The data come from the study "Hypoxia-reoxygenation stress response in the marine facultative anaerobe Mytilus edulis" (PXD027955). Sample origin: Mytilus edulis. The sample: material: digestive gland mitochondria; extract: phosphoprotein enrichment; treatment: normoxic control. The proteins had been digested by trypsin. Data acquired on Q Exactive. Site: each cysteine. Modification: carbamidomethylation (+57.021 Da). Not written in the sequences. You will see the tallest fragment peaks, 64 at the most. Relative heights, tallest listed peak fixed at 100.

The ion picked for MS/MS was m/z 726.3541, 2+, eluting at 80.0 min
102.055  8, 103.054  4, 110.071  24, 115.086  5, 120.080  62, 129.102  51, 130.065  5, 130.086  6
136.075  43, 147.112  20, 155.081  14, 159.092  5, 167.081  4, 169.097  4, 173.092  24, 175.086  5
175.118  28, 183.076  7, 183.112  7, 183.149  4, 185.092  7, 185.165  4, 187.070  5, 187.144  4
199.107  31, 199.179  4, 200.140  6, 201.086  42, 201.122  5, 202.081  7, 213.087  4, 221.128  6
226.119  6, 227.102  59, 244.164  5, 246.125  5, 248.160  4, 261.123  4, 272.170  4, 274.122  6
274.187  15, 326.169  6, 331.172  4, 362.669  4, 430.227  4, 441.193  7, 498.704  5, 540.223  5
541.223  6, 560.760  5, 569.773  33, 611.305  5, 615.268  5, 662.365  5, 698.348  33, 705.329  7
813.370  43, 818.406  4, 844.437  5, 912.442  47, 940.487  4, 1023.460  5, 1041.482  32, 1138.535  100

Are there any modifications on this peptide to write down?
No, nothing to report.

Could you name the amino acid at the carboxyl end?
It is arginine (R).

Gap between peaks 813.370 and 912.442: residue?
Difference 99.072, in line with valine (V) (residue mass 99.068).

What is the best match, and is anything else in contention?
EALPEVDSTTSFR
Confidence in the match: very strong, 99%

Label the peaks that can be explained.
a1 = 102.055, imm F = 120.080, a2 = 173.092, y1 = 175.118, b2-H2O = 183.076, PE-CO internal = 199.107, b2 = 201.086, PE internal = 227.102, PEV internal = 326.169, PEVD internal = 441.193, y10-H2O(2+) = 560.760, y10(2+) = 569.773, y5 = 611.305, y6 = 698.348, y7 = 813.370, y8 = 912.442, y9-H2O = 1023.460, y9 = 1041.482, y10 = 1138.535

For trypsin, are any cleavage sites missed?
None.

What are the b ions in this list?
b2.

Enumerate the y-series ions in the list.
y1, y5, y6, y7, y8, y9 and y10.